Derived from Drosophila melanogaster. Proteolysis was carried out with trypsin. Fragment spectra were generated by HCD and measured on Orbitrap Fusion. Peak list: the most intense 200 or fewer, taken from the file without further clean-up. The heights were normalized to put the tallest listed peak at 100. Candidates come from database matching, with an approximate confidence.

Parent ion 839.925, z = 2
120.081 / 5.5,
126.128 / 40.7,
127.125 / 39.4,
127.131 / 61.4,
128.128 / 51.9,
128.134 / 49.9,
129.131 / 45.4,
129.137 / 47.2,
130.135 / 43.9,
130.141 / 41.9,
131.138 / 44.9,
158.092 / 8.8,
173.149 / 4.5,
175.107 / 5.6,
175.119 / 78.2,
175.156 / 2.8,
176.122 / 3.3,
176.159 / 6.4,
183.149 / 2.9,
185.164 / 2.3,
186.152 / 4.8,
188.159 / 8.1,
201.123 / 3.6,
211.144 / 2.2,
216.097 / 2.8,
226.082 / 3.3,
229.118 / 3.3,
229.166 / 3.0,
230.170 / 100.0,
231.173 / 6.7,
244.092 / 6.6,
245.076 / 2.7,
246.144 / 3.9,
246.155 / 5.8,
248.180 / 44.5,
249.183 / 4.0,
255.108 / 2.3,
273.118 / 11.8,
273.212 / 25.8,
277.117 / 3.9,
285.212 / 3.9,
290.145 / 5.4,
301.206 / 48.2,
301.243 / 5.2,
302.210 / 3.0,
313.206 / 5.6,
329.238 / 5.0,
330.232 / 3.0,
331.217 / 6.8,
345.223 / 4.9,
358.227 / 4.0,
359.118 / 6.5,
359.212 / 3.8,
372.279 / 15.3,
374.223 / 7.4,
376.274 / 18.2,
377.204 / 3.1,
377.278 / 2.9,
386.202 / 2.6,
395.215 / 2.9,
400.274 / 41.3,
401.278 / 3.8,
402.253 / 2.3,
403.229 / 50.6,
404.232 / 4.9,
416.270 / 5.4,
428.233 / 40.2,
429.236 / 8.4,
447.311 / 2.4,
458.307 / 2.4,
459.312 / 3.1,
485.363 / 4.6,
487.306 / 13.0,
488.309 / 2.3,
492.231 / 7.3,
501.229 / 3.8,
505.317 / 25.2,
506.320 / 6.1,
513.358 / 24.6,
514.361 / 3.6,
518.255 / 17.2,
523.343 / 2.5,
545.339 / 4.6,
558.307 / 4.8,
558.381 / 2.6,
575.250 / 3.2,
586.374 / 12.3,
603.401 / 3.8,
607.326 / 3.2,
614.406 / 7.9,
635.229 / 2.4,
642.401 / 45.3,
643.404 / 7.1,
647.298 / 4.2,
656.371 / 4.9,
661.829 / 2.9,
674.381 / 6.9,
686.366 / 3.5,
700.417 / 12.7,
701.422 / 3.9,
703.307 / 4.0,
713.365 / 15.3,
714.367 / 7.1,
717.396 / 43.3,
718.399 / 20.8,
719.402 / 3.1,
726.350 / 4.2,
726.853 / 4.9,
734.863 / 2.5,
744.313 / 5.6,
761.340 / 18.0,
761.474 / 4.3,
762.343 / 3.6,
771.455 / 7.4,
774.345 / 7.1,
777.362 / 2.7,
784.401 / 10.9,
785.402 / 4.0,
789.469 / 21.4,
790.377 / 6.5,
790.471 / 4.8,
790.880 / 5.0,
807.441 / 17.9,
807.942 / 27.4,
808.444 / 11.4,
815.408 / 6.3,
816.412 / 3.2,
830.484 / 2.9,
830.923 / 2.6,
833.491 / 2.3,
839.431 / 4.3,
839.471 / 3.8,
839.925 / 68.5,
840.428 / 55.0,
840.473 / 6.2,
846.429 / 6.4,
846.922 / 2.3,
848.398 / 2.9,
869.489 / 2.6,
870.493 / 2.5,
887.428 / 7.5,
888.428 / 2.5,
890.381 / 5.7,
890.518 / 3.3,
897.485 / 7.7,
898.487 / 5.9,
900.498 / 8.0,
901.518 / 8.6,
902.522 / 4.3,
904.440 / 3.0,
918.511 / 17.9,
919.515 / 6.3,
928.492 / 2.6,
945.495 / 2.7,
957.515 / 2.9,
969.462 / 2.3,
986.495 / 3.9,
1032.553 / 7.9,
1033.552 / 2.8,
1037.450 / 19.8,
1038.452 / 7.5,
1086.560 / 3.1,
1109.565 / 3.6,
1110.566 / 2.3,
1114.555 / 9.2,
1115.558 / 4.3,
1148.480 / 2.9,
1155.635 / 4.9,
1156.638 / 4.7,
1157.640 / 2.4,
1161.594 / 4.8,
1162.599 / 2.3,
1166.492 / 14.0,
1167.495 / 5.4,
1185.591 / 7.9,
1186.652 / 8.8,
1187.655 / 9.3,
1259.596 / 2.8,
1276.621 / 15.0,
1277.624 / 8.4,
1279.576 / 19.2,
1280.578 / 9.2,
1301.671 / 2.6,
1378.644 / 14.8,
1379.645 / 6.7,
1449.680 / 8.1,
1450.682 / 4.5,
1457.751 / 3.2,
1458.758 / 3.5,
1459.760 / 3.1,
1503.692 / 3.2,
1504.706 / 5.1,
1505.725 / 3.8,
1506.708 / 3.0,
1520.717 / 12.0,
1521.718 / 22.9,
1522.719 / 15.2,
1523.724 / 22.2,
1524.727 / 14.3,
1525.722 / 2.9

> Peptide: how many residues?
Residues: 12.

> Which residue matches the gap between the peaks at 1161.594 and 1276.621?
Measured gap 115.027 versus residue mass 115.027: a match to aspartate (D).

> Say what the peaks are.
120.081: F immonium, 126.128: tag reporter, 127.125: tag reporter, 127.131: tag reporter, 128.128: tag reporter, 128.134: tag reporter, 129.131: tag reporter, 129.137: tag reporter, 130.135: tag reporter, 130.141: tag reporter, 131.138: tag reporter, 158.092: y1-NH3, 175.119: y1, 176.122: y1 iso1, 201.123: internal DI-CO, 216.097: internal EN-CO, 226.082: internal EN-H2O, 229.118: internal DI, 230.170: cleaved tag, 231.173: cleaved tag iso1, 244.092: internal EN, 245.076: internal ED, 273.118: y2-NH3, 273.212: a1, 277.117: internal EF, 290.145: y2, 301.206: b1, 302.210: b1 iso1, 359.118: internal NED, 372.279: a2, 386.202: y3-NH3, 400.274: b2, 401.278: b2 iso1, 403.229: y3, 404.232: y3 iso1, 485.363: a3, 501.229: y4-NH3, 513.358: b3, 514.361: b3 iso1, 518.255: y4, 614.406: a4, 642.401: b4, 643.404: b4 iso1, 647.298: y5, 744.313: y6-NH3, 761.340: y6, 761.474: a5, 762.343: y6 iso1, 771.455: b5-H2O, 789.469: b5, 790.471: b5 iso1, 830.923: precursor-H2O^2, 839.925: precursor^2, 840.428: precursor^2 iso1, 890.381: y7, 890.518: a6, 900.498: b6-H2O, 918.511: b6, 919.515: b6 iso1, 1032.553: b7, 1033.552: b7 iso1, 1037.450: y8, 1038.452: y8 iso1, 1148.480: y9-H2O, 1161.594: b8, 1162.599: b8 iso1, 1166.492: y9, 1167.495: y9 iso1, 1259.596: b9-NH3, 1276.621: b9, 1277.624: b9 iso1, 1279.576: y10, 1280.578: y10 iso1, 1378.644: y11, 1379.645: y11 iso1

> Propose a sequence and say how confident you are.
(tmt)-AVLEFENEDIDR - 99%